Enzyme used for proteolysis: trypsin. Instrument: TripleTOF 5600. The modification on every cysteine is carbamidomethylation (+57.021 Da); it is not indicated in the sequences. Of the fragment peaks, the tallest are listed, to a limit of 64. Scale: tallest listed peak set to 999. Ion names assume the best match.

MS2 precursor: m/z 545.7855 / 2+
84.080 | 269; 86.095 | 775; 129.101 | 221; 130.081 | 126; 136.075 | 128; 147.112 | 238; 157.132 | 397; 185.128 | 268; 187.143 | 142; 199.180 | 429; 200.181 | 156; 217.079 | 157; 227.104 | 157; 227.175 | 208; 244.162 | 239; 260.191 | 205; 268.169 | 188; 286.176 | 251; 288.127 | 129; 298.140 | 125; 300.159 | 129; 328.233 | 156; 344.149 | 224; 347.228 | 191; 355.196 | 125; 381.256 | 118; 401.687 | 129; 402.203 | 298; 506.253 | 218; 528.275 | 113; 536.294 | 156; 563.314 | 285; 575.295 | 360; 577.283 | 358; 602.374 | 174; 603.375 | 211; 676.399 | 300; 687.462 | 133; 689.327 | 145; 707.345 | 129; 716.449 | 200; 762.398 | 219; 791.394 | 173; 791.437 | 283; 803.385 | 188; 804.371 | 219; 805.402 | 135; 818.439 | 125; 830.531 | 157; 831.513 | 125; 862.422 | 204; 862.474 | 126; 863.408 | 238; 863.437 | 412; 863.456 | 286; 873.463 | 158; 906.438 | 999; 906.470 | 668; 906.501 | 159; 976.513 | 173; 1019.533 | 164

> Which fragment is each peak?
147.112 -> y1 +K; 347.228 -> y3 +SI; 563.314 -> y5 +SE; 676.399 -> y6 +I; 906.438 -> y8 +DD; 1019.533 -> y9 +L; 185.128 -> b2 +AL; 300.159 -> b3 +D; 528.275 -> b5 +DI; 157.132 -> a2; 344.149 -> internal LDD; 86.095 -> imm L/I

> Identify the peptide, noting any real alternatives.
  ALDDISESIK (99%)

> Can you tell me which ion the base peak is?
The peak at m/z 906.438 is the ion y8, which here means the last 8 residues (DDISESIK), charge 1+.